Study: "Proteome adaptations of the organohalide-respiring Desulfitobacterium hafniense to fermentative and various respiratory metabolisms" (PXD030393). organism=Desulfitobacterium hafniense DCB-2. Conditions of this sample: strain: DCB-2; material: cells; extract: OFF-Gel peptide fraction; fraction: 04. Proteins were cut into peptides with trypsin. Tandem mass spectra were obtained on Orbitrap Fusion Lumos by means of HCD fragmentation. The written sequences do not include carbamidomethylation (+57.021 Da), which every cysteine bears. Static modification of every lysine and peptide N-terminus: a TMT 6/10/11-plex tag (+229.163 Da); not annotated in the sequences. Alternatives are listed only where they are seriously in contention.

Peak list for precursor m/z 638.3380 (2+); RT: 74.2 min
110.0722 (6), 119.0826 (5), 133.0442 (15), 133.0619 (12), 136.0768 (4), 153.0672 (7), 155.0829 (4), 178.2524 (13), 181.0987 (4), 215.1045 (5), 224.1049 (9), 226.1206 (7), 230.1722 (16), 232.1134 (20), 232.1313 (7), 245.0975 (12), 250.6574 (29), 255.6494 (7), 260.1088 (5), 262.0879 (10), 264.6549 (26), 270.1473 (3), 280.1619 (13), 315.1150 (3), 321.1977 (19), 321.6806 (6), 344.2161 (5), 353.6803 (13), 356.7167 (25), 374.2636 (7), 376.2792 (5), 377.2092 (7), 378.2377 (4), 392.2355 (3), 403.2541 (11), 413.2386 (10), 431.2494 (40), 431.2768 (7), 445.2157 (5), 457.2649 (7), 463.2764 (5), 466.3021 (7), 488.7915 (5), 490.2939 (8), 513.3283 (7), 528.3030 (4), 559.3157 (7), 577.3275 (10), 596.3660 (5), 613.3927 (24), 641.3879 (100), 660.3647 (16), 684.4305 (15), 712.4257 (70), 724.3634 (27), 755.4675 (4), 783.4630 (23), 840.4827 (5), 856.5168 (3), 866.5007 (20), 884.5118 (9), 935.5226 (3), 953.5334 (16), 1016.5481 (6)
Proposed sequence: GGSPLAATCVN
Posterior probability: 99%
PTMs: only the fixed ones | Molecular formula: C50[13C]4H91N14[15N]O18S | Error: +9.6 ppm | Intensity explained: 48% | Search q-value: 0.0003 | Source protein: Precorrin-8X methylmutase CbiC/CobH (Dhaf_1303, B8G241) | Protein's organism: Desulfitobacterium hafniense | Neutral mass: 1274.661 Da | Termini: one end was not made by the enzyme | Order not shown by the fragments: G1-G2
Matched peaks:
m/z 133.0619: y1
m/z 232.1313: y2
m/z 344.2161: b2
m/z 431.2494: b3
m/z 528.3030: b4
m/z 641.3879: b5
m/z 712.4257: b6
m/z 783.4630: b7
m/z 884.5118: b8
m/z 215.1045: y2-NH3
m/z 413.2386: b3-H2O
m/z 866.5007: b8-H2O
m/z 403.2541: a3
m/z 613.3927: a5
m/z 684.4305: a6
m/z 755.4675: a7
m/z 856.5168: a8
m/z 133.0442: imm C(cam)
m/z 230.1722: tag ion